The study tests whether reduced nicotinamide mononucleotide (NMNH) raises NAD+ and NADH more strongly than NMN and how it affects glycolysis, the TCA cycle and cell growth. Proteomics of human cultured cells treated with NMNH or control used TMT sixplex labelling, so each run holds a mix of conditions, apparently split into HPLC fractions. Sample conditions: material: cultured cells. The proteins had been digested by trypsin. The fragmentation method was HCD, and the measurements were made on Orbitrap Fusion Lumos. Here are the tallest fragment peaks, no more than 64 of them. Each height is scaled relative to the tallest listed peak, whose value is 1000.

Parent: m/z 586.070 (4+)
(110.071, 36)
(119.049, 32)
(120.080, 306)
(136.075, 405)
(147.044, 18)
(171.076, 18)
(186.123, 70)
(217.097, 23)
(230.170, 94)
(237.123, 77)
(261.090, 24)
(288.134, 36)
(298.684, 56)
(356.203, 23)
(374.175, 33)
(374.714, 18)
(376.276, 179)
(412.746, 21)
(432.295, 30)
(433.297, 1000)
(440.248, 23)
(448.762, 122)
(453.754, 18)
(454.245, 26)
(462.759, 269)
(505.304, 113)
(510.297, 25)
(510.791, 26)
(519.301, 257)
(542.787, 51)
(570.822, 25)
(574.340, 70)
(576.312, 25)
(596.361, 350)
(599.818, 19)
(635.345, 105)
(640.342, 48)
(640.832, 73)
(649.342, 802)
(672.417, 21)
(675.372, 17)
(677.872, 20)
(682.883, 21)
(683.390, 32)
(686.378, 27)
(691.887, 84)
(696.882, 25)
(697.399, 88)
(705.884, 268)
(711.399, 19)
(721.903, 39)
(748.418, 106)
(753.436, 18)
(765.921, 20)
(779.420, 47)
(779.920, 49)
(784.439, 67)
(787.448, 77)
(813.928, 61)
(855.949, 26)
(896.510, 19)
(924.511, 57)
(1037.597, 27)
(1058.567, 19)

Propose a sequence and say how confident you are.
NVTK[+229.1629]DHIMEIFSTYGK[+229.1629] (prob. 99%)

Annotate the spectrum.
imm. H = 110.071; imm. F = 120.080; imm. Y = 136.075; a2+ = 186.123; intact tag = 230.170; int(ME) = 261.090; y3++ = 298.684; int(IME) = 374.175; y1+ = 376.276; y2+ = 433.297; b6-H2O++ = 453.754; b6-NH3++ = 454.245; b6++ = 462.759; b7-H2O++ = 510.297; b7-NH3++ = 510.791; b7++ = 519.301; int(TK[+229.1629]D) = 574.340; b8-NH3++ = 576.312; y3+ = 596.361; b9-H2O++ = 640.342; b9-NH3++ = 640.832; b9++ = 649.342; b4+ = 672.417; b10-H2O++ = 696.882; b10++ = 705.884; int(TK[+229.1629]DH) = 711.399; b11++ = 779.420; b11++ isotope = 779.920; y5+ = 784.439; b5+ = 787.448; b12-H2O++ = 813.928; a6+ = 896.510; b6+ = 924.511; b7+ = 1037.597